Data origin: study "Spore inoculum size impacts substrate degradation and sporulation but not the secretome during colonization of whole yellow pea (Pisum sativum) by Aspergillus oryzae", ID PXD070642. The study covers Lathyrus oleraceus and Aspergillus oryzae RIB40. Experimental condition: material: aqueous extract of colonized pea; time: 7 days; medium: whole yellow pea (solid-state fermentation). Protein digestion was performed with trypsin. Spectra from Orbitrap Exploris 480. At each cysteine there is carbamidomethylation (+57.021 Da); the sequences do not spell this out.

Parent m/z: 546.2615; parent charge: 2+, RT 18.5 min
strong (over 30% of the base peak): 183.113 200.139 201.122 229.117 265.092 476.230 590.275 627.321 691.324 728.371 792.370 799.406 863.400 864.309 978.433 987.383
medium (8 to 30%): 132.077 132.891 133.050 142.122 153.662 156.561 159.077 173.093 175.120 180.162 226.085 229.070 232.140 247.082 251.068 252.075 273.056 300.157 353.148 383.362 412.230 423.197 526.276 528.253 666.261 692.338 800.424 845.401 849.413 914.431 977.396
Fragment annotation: internal-AT 173.093 | y1 175.120 | a2 201.122 | b2 229.117 | b3 300.157 | y4-CH4SO 412.230 | y8-H2O++ 423.197 | y4 476.230 | y5-CH4SO 526.276 | y5 590.275 | y6-CH4SO 627.321 | y6 691.324 | y7-CH4SO 728.371 | y7 792.370 | y8-CH4SO 799.406 | y8-H2O 845.401 | y8 863.400 | y9-CH4SO 914.431 | y9 978.433
Best hit: IDATTNPGM[Oxidation]R, confident
Modified residues: oxidation on M9 | Calculated mass: 1090.5077 Da | Precursor mass error: +0.7 ppm | Matched intensity: 55% | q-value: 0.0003 | Source protein: DNA, SC102 (AO090102000564, Q2UA33) | Position in protein: 300-309 | Organism: Aspergillus oryzae | Measured neutral mass: 1090.508 Da | Order taken from the database: P7-M9